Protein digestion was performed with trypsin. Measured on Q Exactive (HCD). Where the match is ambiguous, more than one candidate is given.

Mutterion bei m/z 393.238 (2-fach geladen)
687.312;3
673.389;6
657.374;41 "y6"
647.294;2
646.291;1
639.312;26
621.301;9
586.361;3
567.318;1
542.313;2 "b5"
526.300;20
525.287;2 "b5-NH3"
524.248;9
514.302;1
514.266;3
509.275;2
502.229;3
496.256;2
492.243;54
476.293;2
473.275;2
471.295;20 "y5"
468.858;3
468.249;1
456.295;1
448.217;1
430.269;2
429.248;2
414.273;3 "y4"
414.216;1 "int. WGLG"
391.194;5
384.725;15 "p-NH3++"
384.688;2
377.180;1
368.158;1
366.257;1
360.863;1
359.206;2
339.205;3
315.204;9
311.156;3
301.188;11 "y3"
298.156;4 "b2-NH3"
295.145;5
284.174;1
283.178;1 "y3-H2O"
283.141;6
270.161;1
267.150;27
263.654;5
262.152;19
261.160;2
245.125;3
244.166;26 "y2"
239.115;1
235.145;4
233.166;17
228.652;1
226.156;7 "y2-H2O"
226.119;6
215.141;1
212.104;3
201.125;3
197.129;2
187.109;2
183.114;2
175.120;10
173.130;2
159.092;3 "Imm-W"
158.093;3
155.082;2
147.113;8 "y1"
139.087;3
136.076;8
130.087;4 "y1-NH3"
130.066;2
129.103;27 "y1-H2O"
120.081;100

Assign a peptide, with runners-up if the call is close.
1. KWGLGPK: secure, 99%

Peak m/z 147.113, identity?
The peak at m/z 147.113 is assigned to y1, which represents the last residue (K), charge 1+.